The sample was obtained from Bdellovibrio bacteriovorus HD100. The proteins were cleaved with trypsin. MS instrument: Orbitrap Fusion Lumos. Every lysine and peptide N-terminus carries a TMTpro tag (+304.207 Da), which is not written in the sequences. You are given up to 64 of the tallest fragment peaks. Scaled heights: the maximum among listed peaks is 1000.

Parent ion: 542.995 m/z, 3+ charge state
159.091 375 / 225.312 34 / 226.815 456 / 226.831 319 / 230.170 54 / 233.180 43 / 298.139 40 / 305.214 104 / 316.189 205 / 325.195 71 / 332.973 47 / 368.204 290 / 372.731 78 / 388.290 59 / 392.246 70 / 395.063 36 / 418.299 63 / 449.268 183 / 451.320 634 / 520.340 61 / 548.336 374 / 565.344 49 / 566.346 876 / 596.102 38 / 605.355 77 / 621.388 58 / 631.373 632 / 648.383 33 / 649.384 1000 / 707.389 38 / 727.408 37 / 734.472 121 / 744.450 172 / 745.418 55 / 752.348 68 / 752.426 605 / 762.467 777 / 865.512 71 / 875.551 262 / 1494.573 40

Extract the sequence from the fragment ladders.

The precursor m/z of 542.995 at charge 3+ translates to a neutral mass of 1625.963 Da.

In the y series, reading runs from the C-terminus and begins at water plus a proton (19.018):
y1 451.320: +432.302 = K(+304.21)
y2 566.346: +115.026 = D
y3 752.426: +186.080 = W
y4 865.512: +113.086 = L/I
What remains between the final y ion and the whole peptide (MH+)? 761.46 = a gap, not read here

From a start of one proton (1.007), the b ions read from the N-terminal end:
b1 392.246: +391.239 = S with the terminal +304.21
b2 449.268: +57.022 = G
b3 548.336: +99.068 = V
b4 649.384: +101.048 = T
b5 762.467: +113.083 = L/I
b6 875.551: +113.084 = L/I
From the final b ion to the full peptide (MH+, water subtracted): 733.41 = a gap, not read here

Record: peptide SGVTLLWDK, matched; mass 1625.964 Da, calculated. Caveat: nothing in these steps tells L from I.

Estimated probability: 0.99
Ions assigned: [(159.091, "Imm-W"), (305.214, "cleaved tag"), (368.204, "y3-17^2"), (392.246, "b1"), (449.268, "b2"), (451.320, "y1"), (520.340, "a3"), (548.336, "b3"), (566.346, "y2"), (621.388, "a4"), (631.373, "b4-18"), (649.384, "b4"), (734.472, "a5"), (744.450, "b5-18"), (752.426, "y3"), (762.467, "b5"), (865.512, "y4"), (875.551, "b6")]